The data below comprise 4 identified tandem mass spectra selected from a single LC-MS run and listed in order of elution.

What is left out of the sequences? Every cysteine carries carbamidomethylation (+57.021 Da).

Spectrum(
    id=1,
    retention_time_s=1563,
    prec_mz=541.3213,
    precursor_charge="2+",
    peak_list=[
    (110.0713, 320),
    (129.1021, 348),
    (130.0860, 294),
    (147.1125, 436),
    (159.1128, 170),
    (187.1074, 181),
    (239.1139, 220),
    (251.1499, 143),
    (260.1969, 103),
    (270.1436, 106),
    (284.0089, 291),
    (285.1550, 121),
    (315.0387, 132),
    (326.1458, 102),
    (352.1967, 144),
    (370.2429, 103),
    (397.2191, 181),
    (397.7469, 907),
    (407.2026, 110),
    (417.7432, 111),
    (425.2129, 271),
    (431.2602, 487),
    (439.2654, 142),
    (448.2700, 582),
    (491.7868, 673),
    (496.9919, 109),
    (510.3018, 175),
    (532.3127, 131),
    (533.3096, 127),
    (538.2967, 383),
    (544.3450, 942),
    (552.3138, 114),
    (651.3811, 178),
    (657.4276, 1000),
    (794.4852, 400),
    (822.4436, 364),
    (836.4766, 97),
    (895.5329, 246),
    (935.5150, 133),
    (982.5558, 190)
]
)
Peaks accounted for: 110.0713 is immonium H; 129.1021 is y1-H2O; 130.0860 is y1-NH3; 147.1125 is y1; 159.1128 is a2; 187.1074 is b2; 239.1139 is internal-TH; 251.1499 is internal-HL; 260.1969 is y2; 270.1436 is b3-H2O; 285.1550 is internal-IGN; 326.1458 is internal-STH; 352.1967 is internal-THL; 397.2191 is a4; 397.7469 is y7(2+); 407.2026 is b4-H2O; 425.2129 is b4; 431.2602 is y4; 439.2654 is y8-H2O(2+); 448.2700 is y8(2+); 491.7868 is y9(2+); 510.3018 is a5; 532.3127 is prec-H2O(2+); 538.2967 is b5; 544.3450 is y5; 651.3811 is b6; 657.4276 is y6; 794.4852 is y7; 822.4436 is b8; 895.5329 is y8
Likeliest peptide: VSTHLIGNIK (very strong)
PTMs: none
Elemental formula: C48H84N14O14
Matched intensity: 88%
Source protein: KICSTOR complex protein ITFG2 (ITFG2, Q969R8)
Protein's organism: Homo sapiens
Observed mass: 1080.628 Da

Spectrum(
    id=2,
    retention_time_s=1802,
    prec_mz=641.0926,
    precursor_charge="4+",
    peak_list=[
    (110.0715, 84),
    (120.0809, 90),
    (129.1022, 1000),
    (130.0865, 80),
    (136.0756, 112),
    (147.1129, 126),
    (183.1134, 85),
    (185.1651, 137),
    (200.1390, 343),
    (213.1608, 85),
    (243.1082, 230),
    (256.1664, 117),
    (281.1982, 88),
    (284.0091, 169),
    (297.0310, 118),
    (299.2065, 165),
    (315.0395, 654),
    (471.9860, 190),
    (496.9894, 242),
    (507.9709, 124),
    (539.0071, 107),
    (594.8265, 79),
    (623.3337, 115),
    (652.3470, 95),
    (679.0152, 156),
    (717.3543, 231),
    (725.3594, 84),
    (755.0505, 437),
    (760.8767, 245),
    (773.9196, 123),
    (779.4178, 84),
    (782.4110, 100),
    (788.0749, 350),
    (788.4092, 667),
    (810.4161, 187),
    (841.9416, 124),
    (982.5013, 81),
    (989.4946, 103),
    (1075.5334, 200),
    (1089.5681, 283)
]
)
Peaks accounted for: 110.0715 is immonium H; 120.0809 is immonium F; 129.1022 is y1-H2O; 130.0865 is y1-NH3; 147.1129 is y1; 183.1134 is b2-NH3; 200.1390 is b2; 281.1982 is b3-H2O; 299.2065 is b3; 623.3337 is y22(4+); 679.0152 is y18(3+); 717.3543 is y19(3+); 755.0505 is y20(3+); 788.0749 is y21(3+); 788.4092 is y21(3+) isotope; 841.9416 is y14(2+); 982.5013 is y17(2+); 1075.5334 is y19(2+); 1089.5681 is y9
Likeliest peptide: AKVLDASGHHETLIGEEQRPVFK (strong)
PTMs: none
Elemental formula: C113H181N33O35
Matched intensity: 58%
Source protein: KICSTOR complex protein ITFG2 (ITFG2, Q969R8)
Protein's organism: Homo sapiens
Observed mass: 2560.341 Da

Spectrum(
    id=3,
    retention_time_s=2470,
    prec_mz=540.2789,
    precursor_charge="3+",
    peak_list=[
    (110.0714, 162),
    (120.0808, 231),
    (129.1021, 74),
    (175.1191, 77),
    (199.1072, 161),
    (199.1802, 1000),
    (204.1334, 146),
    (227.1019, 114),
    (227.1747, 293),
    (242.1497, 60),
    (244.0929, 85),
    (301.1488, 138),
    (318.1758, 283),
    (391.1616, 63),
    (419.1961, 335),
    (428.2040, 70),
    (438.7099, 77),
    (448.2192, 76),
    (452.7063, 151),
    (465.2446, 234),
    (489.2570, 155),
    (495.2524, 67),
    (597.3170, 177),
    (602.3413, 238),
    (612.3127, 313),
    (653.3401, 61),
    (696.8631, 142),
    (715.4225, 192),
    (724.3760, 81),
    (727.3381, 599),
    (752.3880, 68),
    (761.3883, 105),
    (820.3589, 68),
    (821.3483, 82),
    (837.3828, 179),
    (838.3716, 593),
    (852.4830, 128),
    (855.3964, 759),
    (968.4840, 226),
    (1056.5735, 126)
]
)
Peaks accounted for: 110.0714 is immonium H; 120.0808 is immonium F; 175.1191 is y1; 199.1072 is a2; 227.1019 is b2; 452.7063 is b8(2+); 489.2570 is y3; 597.3170 is y9(2+); 602.3413 is y4; 696.8631 is y11(2+); 715.4225 is y5; 752.3880 is y12-H2O(2+); 761.3883 is y12(2+); 852.4830 is y6; 1056.5735 is y8
Likeliest peptide: PEAQHGFHLLWQR (very strong)
PTMs: none
Elemental formula: C75H107N23O18
Matched intensity: 27%
Source protein: KICSTOR complex protein kaptin (KPTN, Q9Y664)
Protein's organism: Homo sapiens
Observed mass: 1617.815 Da

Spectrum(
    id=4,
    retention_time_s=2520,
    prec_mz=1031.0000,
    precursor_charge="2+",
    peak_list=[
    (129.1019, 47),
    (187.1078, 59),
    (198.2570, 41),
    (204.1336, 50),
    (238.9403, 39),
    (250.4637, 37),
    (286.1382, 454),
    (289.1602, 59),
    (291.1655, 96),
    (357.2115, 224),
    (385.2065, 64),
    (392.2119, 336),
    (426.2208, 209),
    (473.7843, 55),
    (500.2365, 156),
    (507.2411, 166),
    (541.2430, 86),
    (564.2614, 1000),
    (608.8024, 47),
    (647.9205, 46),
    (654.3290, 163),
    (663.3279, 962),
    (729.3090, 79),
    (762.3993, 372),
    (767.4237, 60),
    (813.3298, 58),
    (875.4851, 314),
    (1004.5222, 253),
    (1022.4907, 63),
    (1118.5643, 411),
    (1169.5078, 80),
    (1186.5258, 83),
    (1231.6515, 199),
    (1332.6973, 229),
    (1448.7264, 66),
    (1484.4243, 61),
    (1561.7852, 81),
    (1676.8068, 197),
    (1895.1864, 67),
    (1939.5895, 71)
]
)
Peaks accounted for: 129.1019 is y1-H2O; 187.1078 is y2-NH3; 204.1336 is y2; 286.1382 is b3; 291.1655 is y3; 357.2115 is a4; 385.2065 is b4; 392.2119 is y4; 500.2365 is b5; 507.2411 is y5; 564.2614 is y6; 663.3279 is y7; 729.3090 is b7; 762.3993 is y8; 813.3298 is b8-NH3; 875.4851 is y9; 1004.5222 is y10; 1022.4907 is prec-NH3(2+); 1118.5643 is y11; 1169.5078 is b11-NH3; 1186.5258 is b11; 1231.6515 is y12; 1332.6973 is y13; 1561.7852 is y15; 1676.8068 is y16
Likeliest peptide: LGDVDNDTLNELVVGDTSGK (very strong)
PTMs: none
Elemental formula: C85H141N23O36
Matched intensity: 84%
Source protein: KICSTOR complex protein ITFG2 (ITFG2, Q969R8)
Protein's organism: Homo sapiens
Observed mass: 2059.985 Da

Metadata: Sample organism: Homo sapiens. The peptide ions were fragmented by HCD.